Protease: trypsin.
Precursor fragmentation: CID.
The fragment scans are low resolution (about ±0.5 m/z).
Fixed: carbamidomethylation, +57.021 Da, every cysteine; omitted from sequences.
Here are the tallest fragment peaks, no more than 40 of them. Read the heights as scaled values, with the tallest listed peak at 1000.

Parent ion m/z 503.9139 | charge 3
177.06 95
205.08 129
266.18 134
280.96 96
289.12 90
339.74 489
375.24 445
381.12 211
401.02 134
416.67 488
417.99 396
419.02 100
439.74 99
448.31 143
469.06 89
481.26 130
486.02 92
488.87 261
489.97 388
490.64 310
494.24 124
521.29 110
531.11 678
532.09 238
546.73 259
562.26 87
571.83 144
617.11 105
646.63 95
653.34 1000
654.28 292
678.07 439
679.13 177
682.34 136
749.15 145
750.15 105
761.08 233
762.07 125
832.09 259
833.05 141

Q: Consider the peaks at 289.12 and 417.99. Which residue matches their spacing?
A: The separation is 128.87, consistent with glutamate (E) at residue mass 129.04.

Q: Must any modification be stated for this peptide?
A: No, none.

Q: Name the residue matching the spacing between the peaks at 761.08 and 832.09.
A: Measured gap 71.01 versus residue mass 71.04: a match to alanine (A).

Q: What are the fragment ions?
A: 289.12: y_3 +AAK, 417.99: y_4 +E, 531.11: y_5 +I, 266.18: y_5++, 678.07: y_6 +F, 339.74: y_6++, 749.15: y_7 +A, 375.24: y_7++, 439.74: y_8++ +E, 521.29: y_9++ +Y, 571.83: y_10++ +T, 653.34: y_11++ +Y, 469.06: b_4, 761.08: b_6 +YE, 381.12: b_6++, 832.09: b_7 +A, 416.67: b_7++, 489.97: b_8++ +F, 546.73: b_9++ +I, 646.63: b_11++ +EA, 682.34: b_12++ +A, 401.02: y_4-NH3, 419.02: y_4 M+1, 532.09: y_5 M+1, 679.13: y_6 M+1, 762.07: b_6 M+1, 833.05: b_7 M+1

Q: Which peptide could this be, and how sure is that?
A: GFYTYEAFIEAAK
ID confidence: 99%
Next best: none found